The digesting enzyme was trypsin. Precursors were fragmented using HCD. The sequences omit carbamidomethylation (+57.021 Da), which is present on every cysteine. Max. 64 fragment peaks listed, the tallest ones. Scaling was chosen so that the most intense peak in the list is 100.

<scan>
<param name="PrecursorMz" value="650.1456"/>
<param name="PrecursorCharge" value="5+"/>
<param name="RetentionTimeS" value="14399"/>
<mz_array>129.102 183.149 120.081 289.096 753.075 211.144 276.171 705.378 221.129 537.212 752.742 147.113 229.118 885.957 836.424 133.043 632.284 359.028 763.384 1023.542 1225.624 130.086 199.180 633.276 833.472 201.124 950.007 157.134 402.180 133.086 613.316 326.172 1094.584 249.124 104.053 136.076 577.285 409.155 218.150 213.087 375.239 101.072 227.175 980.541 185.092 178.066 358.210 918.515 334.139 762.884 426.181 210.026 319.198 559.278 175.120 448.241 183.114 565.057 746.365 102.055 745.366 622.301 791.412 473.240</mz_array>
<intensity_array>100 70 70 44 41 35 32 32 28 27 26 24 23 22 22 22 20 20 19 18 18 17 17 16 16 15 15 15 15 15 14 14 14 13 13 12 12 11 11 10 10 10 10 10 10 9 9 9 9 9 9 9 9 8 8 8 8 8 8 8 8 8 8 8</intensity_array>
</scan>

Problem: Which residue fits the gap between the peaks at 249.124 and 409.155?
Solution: It works out to 160.031, which fits cysteine (C) with carbamidomethylation (residue mass 160.031).

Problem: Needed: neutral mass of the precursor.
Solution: The expression (m/z − 1.00728) × 5 evaluates to 3245.692 Da.

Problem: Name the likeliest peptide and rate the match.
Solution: TFCQLILDPIFKVFDAIMNFKKEETAK
Assignment confidence: secure, 99%
Next best: nothing close

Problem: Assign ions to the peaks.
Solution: 129.102: y1-H2O+, 183.149: PI-CO internal, 120.081: Imm-F, 289.096: CQ internal, 753.075: y19+++ M+1, 211.144: PI internal, 276.171: FK internal, 705.378: y6+, 221.129: a2+, 537.212: b4+, 752.742: y19+++, 147.113: y1+, 229.118: LD internal, 885.957: y15++, 836.424: y14++, 133.043: Imm-C(cam), 632.284: b5-H2O+, 763.384: b6+, 1023.542: y17++, 1225.624: y10+, 130.086: y1-NH3+, 199.180: LI-CO internal, 633.276: b5-NH3+, 833.472: y7+, 201.124: y2-NH3+, 950.007: y16++, 402.180: CQL internal, 613.316: y10++, 326.172: LDP internal, 1094.584: y9+, 249.124: b2+, 104.053: Imm-M, 577.285: y5+, 409.155: b3+, 218.150: y2+, 213.087: DP internal, 375.239: FKV internal, 101.072: Imm-Q, 227.175: LI internal, 980.541: y8+, 185.092: DP-CO internal, 358.210: PIF internal, 334.139: FDA internal, 762.884: y13++, 319.198: y3+, 448.241: y4+, 102.055: Imm-E, 745.366: b6-H2O+, 473.240: DPIF internal

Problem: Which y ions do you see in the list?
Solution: y1, y2, y3, y4, y5, y6, y7, y8, y9, y10, y13, y14, y15, y16, y17 and y19.

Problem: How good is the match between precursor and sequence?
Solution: The error is +1.5 ppm, given a calculated m/z of 650.1446.

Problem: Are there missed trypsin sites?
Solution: Cleavage did not occur after K12, K21 and K22; the total is 3.

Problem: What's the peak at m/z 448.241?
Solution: m/z 448.241 is labelled y4+, which refers to the last 4 residues (ETAK), charge 1+.